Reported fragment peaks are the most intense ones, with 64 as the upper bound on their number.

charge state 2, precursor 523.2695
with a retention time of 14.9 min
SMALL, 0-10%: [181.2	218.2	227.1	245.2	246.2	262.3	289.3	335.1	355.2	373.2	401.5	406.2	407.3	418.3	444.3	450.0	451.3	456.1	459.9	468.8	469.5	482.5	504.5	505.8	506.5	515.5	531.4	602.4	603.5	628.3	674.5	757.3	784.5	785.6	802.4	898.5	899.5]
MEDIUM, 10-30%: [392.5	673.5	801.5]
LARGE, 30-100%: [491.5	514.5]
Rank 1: M[+15.9949]PQAAIEAAK
Conf.: 0.99
Modifications: oxidation on M1
Monoisotopic mass: 1044.5274 Da
Mass error: -2.8 ppm
Matched intensity: 70%
Precursor neutral mass: 1044.524 Da
Assigned peaks:
y2 218.2
b2 245.2
y3 289.3
b3-H2O 355.2
b3 373.2
y8-H2O²⁺ 392.5
y8²⁺ 401.5
y4 418.3
b4 444.3
y9²⁺ 450.0
parent-H2O²⁺ 514.5
y5 531.4
y6 602.4
y6 M+1 603.5
b6 628.3
y7 673.5
y7 M+1 674.5
y8-NH3 784.5
y8-NH3 M+1 785.6
y8 801.5
y8 M+1 802.4
y9 898.5
b9 899.5

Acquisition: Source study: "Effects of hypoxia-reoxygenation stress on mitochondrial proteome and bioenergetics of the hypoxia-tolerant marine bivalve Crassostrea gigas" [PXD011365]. The sample is from Magallana gigas. The digestion used trypsin. The spectra were recorded with CID fragmentation. Fragment masses are of low resolution, good to about 0.5 m/z.